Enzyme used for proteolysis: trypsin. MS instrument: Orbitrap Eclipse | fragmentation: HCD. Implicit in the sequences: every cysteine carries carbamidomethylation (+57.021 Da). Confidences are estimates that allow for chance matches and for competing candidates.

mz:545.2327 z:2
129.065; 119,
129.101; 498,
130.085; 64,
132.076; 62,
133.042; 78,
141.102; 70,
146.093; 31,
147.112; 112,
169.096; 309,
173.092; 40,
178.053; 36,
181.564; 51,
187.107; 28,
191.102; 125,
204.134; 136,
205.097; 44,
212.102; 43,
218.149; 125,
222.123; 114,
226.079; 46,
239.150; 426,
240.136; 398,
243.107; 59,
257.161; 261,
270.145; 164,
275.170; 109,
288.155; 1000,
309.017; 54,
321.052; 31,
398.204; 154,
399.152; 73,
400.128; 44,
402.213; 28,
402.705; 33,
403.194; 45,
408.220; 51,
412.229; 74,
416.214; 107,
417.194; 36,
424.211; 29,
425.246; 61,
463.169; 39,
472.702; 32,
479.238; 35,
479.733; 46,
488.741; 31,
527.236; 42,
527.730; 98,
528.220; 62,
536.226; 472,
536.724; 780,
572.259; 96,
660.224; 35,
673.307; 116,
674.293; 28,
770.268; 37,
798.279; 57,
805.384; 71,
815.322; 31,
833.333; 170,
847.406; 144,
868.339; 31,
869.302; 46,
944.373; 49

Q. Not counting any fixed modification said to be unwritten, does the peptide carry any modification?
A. None.

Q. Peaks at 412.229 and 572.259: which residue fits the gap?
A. The distance between the peaks is 160.030, which fits the residue mass of cysteine (C) with carbamidomethylation, 160.031.

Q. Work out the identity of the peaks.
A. 147.112 y1 | 204.134 y2 | 275.170 y3 | 412.229 y4 | 572.259 y5 | 673.307 y6 | 833.333 y7 | 129.101 y1-H2O | 130.085 y1-NH3 | 187.107 y2-NH3 | 257.161 y3-H2O | 815.322 y7-H2O | 944.373 y8-NH3 | 400.128 b3-NH3 | 660.224 b5-H2O | 869.302 b7-NH3 | 463.169 b8-H2O(2+) | 536.226 parent-H2O(2+) | 133.042 imm. C(cam)

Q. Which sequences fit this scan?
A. QQCTCHAGK
Assignment confidence: 0.99

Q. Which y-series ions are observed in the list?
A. y1, y2, y3, y4, y5, y6 and y7.

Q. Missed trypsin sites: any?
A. Missed cleavages: none.

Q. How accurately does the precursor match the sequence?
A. The calculated m/z comes out at 545.2319, for an error of +1.6 ppm.